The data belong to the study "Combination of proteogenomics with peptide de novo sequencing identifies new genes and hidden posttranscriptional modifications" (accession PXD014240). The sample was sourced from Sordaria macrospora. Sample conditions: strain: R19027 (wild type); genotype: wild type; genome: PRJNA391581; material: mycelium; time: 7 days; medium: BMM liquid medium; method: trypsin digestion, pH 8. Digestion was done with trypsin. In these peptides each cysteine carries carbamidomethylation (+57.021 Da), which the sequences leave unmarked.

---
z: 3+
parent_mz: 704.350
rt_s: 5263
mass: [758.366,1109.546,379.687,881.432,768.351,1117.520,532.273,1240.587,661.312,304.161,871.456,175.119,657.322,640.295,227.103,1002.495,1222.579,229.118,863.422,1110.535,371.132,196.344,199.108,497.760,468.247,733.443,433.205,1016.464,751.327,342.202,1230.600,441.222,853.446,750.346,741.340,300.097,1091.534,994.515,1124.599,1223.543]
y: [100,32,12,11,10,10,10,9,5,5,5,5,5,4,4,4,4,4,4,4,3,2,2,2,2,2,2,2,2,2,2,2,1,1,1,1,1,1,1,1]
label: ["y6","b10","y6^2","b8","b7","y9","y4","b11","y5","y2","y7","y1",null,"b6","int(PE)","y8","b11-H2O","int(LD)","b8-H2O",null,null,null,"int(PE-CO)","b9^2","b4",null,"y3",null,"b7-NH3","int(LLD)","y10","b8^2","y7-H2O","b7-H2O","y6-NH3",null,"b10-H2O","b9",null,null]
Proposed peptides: {"[Gln->pyro-Glu]-QLKDGDQLLDMIPEVEER": 0.99}
Modifications: cyclisation to pyroglutamate on the N-terminus | Chemical formula: C90H147N23O33S | Calculated mass: 2110.0252 Da | Intensity explained: 92% | Backbone bonds with an ion: 13 of 17 | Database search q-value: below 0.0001 | Protein match: Chromosome disjunction protein 3 (SMACR_02796, A0A8S9A0Y7) | Location: 221-238 | Precursor neutral mass: 2110.028 Da